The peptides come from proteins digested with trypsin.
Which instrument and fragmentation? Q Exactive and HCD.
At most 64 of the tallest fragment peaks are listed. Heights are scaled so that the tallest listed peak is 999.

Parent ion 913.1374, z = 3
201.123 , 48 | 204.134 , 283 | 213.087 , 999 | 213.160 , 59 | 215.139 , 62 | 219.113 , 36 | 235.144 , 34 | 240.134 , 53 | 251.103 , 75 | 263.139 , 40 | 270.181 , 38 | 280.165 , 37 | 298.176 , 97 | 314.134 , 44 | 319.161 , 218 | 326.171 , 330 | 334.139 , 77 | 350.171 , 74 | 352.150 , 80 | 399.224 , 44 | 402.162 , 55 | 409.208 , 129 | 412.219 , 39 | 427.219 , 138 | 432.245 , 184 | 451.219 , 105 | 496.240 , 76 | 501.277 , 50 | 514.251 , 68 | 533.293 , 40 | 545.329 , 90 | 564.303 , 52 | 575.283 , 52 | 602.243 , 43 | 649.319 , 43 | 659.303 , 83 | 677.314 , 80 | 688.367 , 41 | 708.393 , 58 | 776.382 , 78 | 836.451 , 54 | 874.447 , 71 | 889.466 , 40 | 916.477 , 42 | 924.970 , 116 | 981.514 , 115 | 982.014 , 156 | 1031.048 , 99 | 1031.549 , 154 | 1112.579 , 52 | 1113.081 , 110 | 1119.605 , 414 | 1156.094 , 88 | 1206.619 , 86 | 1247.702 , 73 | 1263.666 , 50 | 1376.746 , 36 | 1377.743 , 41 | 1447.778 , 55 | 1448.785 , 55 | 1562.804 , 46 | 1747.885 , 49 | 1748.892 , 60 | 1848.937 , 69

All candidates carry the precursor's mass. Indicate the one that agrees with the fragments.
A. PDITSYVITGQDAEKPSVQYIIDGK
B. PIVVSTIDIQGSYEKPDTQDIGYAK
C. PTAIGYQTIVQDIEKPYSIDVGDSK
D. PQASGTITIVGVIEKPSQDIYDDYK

A - PDITSYVITGQDAEKPSVQYIIDGK.

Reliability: 99%
Identified fragments: 213.087 [b2+], 1119.605 [y10+], 326.171 [b3+], 204.134 [y2+], 319.161 [y3+], 432.245 [y4+], 982.014 [y18++ 13C], 1031.549 [y19++ 13C], 427.219 [b4+], 409.208 [b4-H2O+], 924.970 [y17++], 981.514 [y18++], 1113.081 [y20++ 13C], 451.219 [TSYV internal], 1031.048 [y19++], 298.176 [a3+], 545.329 [y5+], 1156.094 [y21++], 1206.619 [y22++], 659.303 [b6-H2O+], 352.150 [TSY internal], 677.314 [b6+], 776.382 [b7+], 334.139 [TSY-H2O internal], 496.240 [b5-H2O+], 251.103 [SY internal], 350.171 [SYV internal], 1247.702 [y11+], 874.447 [y16++], 1848.937 [y17+], 514.251 [b5+], 215.139 [IT internal], 1748.892 [y16+ 13C], 213.160 [VI internal], 708.393 [y6+], 1448.785 [y13+ 13C], 1447.778 [y13+], 402.162 [TGQD internal], 836.451 [y7+], 575.283 [PSVQY internal], 1112.579 [y20++], 1747.885 [y16+], 1562.804 [y14+], 399.224 [a4+], 649.319 [a6+], 688.367 [PSVQYI internal], 1377.743 [y12+ 13C], 889.466 [b8+], 263.139 [YV internal], 412.219 [PSVQ internal], 1376.746 [y12+], 235.144 [YV-CO internal]